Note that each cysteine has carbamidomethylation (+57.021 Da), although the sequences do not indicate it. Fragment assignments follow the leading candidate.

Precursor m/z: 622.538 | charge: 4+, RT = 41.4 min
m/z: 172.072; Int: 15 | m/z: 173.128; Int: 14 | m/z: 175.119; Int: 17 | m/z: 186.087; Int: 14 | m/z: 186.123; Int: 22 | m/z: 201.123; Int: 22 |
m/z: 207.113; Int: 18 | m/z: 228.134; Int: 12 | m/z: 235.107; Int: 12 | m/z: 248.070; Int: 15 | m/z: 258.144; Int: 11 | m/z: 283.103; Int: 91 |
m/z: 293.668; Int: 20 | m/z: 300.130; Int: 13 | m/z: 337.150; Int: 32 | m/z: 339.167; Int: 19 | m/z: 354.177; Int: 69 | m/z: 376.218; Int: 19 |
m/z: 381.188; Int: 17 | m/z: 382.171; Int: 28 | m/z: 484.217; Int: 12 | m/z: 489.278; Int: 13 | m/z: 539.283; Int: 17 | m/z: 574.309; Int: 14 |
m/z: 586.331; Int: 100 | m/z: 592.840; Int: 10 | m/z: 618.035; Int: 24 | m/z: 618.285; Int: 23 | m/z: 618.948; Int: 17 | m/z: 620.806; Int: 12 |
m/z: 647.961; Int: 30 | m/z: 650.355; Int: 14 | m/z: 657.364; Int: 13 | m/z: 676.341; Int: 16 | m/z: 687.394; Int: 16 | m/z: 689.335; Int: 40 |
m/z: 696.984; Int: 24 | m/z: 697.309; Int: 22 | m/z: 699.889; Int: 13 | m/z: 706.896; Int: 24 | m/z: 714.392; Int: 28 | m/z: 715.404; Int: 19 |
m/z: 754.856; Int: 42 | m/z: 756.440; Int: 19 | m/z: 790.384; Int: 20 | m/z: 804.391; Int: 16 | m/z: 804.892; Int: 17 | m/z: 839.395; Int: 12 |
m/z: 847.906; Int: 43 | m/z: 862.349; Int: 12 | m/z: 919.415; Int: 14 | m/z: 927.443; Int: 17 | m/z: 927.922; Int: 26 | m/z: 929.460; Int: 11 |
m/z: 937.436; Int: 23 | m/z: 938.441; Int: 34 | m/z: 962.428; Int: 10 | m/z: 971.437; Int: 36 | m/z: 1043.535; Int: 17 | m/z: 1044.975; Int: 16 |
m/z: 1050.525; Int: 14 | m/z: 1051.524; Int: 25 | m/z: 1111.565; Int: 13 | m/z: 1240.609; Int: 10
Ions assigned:
376.218: y3+
539.283: y4+
676.341: y5+
790.384: y6+
927.443: y7+
1111.565: y9+
1240.609: y10+
620.806: y10++
689.335: y11++
754.856: y12++
804.391: y13++
847.906: y14++
927.922: y15++
618.948: y15+++
971.437: y16++
647.961: y16+++
1044.975: y17++
696.984: y17+++
186.087: b2+
300.130: b3+
258.144: y2-NH3+
839.395: y14-NH3++
919.415: y15-NH3++
962.428: y16-H2O++
283.103: b3-NH3+
381.188: b4-H2O+
382.171: b4-NH3+
862.349: b8-H2O+
618.035: prec-H2O++++
618.285: prec-NH3++++
172.072: int. GN
207.113: int. FS-CO
235.107: int. FS
248.070: int. SC
804.892: y13++ isotope
Candidate: QGNVFSCSVMHEALHNHYTQK
Probability correct: 99%
Next best: -
Modifications: only the fixed ones; Monoisotopic mass: 2486.1219 Da; Share of listed intensity explained: 53%; Residues the ladder does not order: Q1-G2, A13-L14, T19-K21

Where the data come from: The specimen is from Homo sapiens. Serum autoantibodies from pemphigus patients were affinity-purified on the autoantigen desmoglein, and the bound and unbound antibody fractions were sequenced by mass spectrometry. The aim was to define the clonal diversity and variable gene usage of the serum autoantibody response and compare it with genetic (phage display) data. Some patients were sampled repeatedly over years to follow clonal dynamics. Recorded for this sample: material: serum antibodies; extract: desmoglein affinity column unbound fraction; method: LC-MS/MS, Q Exactive Plus. Precursors were fragmented using HCD.